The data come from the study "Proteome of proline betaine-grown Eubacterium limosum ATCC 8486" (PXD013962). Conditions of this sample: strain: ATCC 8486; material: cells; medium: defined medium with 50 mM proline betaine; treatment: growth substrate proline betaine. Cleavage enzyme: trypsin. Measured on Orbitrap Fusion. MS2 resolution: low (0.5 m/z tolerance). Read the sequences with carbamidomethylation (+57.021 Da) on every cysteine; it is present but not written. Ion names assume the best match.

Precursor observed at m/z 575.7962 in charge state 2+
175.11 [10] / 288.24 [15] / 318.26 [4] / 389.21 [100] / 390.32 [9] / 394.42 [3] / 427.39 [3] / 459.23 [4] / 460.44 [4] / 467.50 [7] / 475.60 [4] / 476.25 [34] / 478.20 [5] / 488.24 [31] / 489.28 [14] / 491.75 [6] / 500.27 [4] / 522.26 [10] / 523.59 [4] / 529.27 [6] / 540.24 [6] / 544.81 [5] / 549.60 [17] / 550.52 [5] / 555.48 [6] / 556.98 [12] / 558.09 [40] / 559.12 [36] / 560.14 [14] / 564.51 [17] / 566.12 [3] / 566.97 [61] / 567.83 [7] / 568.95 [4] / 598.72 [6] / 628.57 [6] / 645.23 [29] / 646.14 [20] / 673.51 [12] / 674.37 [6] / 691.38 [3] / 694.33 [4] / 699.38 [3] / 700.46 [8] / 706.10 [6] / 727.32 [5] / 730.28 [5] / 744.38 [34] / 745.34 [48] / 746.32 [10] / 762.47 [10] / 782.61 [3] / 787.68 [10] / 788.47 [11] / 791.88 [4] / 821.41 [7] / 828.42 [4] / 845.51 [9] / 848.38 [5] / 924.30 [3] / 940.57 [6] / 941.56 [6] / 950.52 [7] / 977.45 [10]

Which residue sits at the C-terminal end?
That is arginine (R).

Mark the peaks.
* 175.11 = y1
* 288.24 = y2
* 389.21 = y3
* 390.32 = y3 13C
* 394.42 = y7++
* 476.25 = y8++
* 478.20 = b4
* 488.24 = y4
* 489.28 = y4 13C
* 566.97 = precursor-H2O++
* 645.23 = b6-H2O
* 673.51 = y6
* 674.37 = y6 13C
* 744.38 = b7-H2O
* 745.34 = b7-NH3
* 746.32 = b7-NH3 13C
* 762.47 = b7
* 787.68 = y7
* 845.51 = b8-H2O
* 950.52 = y8

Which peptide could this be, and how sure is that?
EAYNNAVTIR - firm, 99%